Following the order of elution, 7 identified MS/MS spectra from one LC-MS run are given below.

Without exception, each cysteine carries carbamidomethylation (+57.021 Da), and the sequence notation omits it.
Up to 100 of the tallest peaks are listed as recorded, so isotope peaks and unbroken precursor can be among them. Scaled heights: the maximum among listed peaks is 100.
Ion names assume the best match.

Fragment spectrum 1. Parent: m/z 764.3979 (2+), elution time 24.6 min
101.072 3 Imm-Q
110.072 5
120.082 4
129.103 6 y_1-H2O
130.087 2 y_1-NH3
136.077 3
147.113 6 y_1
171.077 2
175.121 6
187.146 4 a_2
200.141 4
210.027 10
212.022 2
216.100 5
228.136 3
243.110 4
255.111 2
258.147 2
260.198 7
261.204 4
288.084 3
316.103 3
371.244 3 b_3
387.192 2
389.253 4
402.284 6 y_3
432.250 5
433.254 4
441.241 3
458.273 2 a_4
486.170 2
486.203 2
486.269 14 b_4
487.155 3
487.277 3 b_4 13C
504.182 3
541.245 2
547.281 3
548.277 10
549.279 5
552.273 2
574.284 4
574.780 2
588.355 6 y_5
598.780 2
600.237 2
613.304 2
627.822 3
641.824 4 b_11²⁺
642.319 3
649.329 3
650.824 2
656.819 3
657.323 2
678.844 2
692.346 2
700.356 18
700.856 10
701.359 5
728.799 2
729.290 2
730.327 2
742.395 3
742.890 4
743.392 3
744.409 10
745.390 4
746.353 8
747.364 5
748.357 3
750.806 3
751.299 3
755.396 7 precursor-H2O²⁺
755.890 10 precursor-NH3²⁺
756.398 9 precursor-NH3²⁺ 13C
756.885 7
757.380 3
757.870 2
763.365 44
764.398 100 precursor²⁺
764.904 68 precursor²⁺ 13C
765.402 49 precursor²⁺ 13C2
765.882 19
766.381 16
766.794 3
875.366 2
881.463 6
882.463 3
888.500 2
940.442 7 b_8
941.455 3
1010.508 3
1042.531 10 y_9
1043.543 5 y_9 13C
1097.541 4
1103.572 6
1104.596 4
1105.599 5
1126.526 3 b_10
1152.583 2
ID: TLRDPQNDADRVK
Confidence: very likely
Modifications: none; Share of listed intensity explained: 47%; Bond coverage: 6 of 12; Taxon: Candida albicans

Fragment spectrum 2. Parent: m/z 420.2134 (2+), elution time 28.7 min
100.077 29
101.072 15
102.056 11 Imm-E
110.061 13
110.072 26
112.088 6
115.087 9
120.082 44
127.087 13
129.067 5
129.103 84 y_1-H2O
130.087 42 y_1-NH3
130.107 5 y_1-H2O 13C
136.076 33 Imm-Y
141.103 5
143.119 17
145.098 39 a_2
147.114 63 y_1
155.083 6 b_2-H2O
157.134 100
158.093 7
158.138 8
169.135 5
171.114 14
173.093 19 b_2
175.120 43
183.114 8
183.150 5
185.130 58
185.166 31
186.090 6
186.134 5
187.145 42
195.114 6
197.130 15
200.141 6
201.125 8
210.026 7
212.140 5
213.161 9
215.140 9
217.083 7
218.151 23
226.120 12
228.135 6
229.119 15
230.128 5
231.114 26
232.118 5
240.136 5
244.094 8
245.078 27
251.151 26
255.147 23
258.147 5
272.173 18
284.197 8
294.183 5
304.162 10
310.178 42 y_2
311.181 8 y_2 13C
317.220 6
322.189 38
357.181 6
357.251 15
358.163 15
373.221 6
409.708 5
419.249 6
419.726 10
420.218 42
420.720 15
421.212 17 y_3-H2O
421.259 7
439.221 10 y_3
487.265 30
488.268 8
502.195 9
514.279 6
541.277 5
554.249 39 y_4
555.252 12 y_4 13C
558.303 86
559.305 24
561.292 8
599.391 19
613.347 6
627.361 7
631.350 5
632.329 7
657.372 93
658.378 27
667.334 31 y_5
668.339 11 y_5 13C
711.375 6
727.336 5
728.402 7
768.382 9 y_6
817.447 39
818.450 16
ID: ATIDEYK
Confidence: near certain
Modifications: none; Share of listed intensity explained: 26%; Bond coverage: 6 of 6; Taxon: Candida albicans

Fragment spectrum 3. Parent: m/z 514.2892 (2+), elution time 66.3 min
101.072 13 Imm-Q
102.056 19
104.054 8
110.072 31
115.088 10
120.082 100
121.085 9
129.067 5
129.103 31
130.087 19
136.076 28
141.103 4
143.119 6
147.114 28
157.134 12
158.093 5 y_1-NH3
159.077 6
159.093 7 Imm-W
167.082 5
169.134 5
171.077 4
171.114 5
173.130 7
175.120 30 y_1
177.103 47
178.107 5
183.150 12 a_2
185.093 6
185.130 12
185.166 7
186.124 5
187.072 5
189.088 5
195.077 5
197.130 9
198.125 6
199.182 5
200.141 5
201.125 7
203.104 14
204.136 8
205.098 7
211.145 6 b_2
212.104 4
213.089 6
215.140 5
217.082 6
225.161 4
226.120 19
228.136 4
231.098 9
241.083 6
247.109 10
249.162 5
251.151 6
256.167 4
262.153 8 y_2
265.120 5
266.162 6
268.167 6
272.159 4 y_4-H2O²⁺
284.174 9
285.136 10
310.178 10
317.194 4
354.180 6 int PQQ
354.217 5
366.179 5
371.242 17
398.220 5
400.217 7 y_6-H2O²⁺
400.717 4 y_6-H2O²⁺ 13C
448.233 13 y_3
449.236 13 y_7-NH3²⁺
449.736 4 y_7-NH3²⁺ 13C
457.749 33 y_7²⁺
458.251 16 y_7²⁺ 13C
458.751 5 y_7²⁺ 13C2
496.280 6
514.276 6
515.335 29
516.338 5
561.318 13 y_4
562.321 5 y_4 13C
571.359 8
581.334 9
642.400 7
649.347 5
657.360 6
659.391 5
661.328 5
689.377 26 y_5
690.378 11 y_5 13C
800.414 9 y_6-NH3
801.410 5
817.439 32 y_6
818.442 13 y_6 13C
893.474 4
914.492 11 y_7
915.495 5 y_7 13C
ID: LPQQLWSR
Confidence: near certain
Modifications: none; Share of listed intensity explained: 29%; Bond coverage: 7 of 7; Taxon: Candida albicans
Likely also present: FHLSQTGEASIPVR, 3+, precursor 514.61. Ions: b_2 285.136, y_3 371.242, b_3 398.220, y_5 571.359, y_6 642.400

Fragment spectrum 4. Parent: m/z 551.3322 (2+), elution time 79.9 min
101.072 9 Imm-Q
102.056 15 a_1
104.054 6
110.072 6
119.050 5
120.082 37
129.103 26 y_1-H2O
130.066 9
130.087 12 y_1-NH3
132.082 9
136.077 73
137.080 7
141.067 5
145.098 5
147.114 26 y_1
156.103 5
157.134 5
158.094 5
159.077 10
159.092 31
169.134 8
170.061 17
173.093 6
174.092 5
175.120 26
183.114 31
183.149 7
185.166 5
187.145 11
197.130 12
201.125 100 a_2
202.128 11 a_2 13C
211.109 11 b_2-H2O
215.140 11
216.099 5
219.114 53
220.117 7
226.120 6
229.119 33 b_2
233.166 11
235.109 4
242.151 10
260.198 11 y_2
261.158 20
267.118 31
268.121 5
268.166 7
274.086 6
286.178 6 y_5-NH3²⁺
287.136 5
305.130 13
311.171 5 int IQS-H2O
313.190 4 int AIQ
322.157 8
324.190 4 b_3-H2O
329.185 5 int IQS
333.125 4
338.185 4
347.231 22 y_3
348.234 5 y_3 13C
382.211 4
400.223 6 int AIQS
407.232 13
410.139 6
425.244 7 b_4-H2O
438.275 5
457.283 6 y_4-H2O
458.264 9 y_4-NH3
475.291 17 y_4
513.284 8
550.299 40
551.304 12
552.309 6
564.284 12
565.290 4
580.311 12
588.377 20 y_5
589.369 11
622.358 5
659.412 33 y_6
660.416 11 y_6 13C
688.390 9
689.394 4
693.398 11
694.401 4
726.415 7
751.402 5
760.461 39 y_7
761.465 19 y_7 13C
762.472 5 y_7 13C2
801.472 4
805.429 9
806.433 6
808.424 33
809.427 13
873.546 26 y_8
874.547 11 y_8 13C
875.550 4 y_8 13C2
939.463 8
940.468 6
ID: EVLTAIQSLK
Confidence: near certain
Modifications: none; Share of listed intensity explained: 39%; Bond coverage: 8 of 9; Taxon: Candida albicans
Likely also present: YMDIYLER, 2+, precursor 551.77. Ions: y_1 175.120, b_3 410.139, y_4 580.311, y_5 693.398, y_6 808.424, y_7 939.463

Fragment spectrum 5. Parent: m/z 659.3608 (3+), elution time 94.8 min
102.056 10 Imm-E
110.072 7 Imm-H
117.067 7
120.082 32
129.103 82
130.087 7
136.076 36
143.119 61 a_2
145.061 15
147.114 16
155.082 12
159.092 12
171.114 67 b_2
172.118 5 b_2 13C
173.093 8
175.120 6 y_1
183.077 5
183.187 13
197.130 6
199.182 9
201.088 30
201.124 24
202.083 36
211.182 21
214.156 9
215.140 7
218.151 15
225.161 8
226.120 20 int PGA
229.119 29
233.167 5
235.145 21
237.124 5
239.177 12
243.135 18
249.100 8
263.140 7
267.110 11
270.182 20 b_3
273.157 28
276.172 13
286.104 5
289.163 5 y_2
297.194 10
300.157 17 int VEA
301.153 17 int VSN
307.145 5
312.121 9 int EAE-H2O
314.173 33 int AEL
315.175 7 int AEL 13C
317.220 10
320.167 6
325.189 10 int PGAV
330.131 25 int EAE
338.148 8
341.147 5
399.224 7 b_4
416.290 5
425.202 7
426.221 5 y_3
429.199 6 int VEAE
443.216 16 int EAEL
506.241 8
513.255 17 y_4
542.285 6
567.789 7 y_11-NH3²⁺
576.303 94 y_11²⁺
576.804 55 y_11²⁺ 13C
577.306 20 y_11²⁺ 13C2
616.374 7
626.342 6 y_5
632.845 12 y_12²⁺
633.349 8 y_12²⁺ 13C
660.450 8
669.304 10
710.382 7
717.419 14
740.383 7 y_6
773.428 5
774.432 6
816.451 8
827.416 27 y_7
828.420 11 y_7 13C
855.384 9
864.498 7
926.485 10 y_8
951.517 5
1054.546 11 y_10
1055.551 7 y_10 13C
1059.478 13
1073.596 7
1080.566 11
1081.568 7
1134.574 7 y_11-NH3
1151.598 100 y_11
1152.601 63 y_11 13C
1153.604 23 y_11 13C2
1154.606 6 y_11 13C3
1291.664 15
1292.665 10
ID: AVVEAELIPGAVSNISHNR
Confidence: near certain
Modifications: none; Share of listed intensity explained: 51%; Bond coverage: 14 of 18; Taxon: Candida albicans

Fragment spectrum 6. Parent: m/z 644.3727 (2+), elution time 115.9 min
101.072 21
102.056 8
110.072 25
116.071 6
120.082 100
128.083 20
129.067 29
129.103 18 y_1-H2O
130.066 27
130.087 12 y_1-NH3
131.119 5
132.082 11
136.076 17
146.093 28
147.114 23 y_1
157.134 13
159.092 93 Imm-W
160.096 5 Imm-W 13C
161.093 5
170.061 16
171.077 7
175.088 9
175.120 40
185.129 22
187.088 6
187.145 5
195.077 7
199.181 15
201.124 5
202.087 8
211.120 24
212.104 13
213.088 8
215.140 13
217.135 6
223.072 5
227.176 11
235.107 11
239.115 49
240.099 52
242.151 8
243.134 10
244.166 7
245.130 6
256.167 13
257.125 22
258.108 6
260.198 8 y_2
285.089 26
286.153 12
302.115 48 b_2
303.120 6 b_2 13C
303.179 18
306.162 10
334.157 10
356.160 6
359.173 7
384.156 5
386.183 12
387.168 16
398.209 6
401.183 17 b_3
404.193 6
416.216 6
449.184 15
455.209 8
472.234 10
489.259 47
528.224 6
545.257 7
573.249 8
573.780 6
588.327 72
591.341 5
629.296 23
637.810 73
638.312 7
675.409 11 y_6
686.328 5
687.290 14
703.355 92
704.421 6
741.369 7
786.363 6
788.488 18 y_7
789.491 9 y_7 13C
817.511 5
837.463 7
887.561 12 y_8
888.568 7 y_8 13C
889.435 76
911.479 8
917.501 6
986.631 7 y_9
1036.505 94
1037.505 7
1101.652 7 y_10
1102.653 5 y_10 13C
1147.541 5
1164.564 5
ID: WDVVLSNTLIK
Confidence: very likely
Modifications: none; Share of listed intensity explained: 17%; Bond coverage: 7 of 10; Taxon: Candida albicans

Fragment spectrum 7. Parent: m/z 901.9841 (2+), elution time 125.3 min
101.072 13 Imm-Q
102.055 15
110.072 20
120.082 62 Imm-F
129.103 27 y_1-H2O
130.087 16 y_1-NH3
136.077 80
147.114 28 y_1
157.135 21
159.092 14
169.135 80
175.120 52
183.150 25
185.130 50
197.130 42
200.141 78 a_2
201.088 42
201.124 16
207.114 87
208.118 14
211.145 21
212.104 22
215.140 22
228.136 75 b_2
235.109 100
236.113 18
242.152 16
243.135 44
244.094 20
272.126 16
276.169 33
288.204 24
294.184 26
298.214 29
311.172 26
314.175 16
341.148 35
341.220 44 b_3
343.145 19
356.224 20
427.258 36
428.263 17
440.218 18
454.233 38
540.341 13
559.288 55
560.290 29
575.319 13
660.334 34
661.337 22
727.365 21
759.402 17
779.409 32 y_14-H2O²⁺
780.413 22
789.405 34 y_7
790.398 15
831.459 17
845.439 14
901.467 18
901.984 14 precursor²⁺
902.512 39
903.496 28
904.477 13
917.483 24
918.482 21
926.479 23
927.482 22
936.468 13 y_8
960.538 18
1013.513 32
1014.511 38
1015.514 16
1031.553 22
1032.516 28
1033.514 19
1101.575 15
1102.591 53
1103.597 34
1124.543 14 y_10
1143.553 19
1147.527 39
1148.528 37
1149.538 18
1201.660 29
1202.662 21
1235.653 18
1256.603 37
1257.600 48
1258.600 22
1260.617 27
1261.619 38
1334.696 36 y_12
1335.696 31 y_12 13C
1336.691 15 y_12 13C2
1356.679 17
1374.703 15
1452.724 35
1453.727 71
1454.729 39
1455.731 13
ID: NLIQPLTSFPDDITTK
Confidence: near certain
Modifications: none; Share of listed intensity explained: 18%; Bond coverage: 7 of 15; Taxon: Candida albicans

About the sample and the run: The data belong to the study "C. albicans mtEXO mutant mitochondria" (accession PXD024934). Sample source (organism): Candida albicans. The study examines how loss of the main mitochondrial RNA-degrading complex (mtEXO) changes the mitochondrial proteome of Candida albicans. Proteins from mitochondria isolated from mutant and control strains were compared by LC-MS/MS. Sample details: material: isolated mitochondria; extract: FASP trypsin digest. Proteolysis: trypsin. The spectra come from LTQ Orbitrap Elite, and fragmentation was by HCD.